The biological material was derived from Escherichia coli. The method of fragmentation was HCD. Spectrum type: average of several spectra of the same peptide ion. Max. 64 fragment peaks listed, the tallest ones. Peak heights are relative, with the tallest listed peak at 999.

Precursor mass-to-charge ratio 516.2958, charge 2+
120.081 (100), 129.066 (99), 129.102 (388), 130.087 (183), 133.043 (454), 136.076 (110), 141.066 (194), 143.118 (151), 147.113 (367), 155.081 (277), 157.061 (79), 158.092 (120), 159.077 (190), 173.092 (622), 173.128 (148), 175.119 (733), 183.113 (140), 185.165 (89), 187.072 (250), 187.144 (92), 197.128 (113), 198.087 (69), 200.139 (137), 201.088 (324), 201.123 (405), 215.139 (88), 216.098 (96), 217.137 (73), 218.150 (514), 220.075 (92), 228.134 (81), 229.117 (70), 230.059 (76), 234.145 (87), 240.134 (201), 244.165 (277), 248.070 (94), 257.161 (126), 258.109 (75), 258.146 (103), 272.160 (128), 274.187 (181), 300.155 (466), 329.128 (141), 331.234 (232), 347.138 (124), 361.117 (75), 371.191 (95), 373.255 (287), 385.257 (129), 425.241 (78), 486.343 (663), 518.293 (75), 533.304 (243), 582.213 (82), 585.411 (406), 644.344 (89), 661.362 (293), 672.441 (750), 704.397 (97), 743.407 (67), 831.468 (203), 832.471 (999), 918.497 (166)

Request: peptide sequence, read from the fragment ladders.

At charge 2+, a precursor m/z of 516.2958 gives a neutral mass of 1030.577 Da.

We read the y series from the C-terminus, starting from water plus a proton (19.018):
y1 175.119: +156.101 = R
y? 533.304: +358.185 = an unassigned stretch
y? 661.362: +128.058 = Q
y? 831.468: +170.106 = a mass that would fit A + V, or G + L/I
y? 918.497: +87.029 = S
Interval from the last y ion to the full peptide (MH+): 113.09 = L/I

b series, N-terminal residue first, counted from a proton (1.007):
b2 201.123: +200.116 = a mass that would fit L/I + S, or T + V
b3 258.146: +57.023 = G

Joining the ladders at b 258.146 and y 661.362: 113.08 = L/I

Putting the steps together: LSGLQ<358.185>R. This is not a full sequence. Each L may be isoleucine.

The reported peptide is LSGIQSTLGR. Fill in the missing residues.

- STLG: calculated 358.185, observed 358.185
The peptide's calculated mass is 1030.577 Da.

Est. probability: 99%
Matched peaks: 158.092 = y1-NH3 | 173.128 = a2 | 175.119 = y1 | 183.113 = b2-H2O | 201.123 = b2 | 240.134 = b3-H2O | 258.146 = b3 | 272.160 = TLG internal | 533.304 = y5 | 661.362 = y6 | 831.468 = y8 | 918.497 = y9